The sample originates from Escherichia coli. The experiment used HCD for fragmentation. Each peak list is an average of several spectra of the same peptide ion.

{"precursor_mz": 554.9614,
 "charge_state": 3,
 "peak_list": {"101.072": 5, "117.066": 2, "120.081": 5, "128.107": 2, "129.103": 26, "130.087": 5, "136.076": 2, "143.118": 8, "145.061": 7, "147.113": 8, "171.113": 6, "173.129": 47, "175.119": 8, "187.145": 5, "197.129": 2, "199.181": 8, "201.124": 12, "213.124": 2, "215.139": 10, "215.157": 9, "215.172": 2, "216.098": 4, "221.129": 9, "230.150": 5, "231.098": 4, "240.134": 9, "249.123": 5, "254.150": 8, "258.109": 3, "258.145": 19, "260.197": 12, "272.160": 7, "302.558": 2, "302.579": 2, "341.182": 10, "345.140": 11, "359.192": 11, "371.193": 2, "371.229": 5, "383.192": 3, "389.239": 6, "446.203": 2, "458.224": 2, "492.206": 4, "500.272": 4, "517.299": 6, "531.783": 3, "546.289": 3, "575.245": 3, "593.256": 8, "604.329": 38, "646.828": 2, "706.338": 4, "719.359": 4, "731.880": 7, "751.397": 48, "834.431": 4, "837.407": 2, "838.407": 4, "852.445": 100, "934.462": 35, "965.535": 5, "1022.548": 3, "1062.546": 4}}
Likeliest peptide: TVGITEKPSAEFLDR - confident
Modifications: none
Backbone bonds with an ion: 7 of 14
Stretches of unproven order: T1-V2, T5-E6, S9-D14
Interpreted peaks: 173.129 -> a2, 934.462 -> y8, 258.145 -> b3, 201.124 -> b2, 359.192 -> TEK internal, 341.182 -> TEK-18 internal, 240.134 -> b3-18, 254.150 -> GIT-18 internal, 175.119 -> y1, 731.880 -> y13(2+), 272.160 -> GIT internal, 120.081 -> F immonium, 371.229 -> b4, 230.150 -> a3, 531.783 -> y9(2+), 837.407 -> y7, 646.828 -> y11(2+)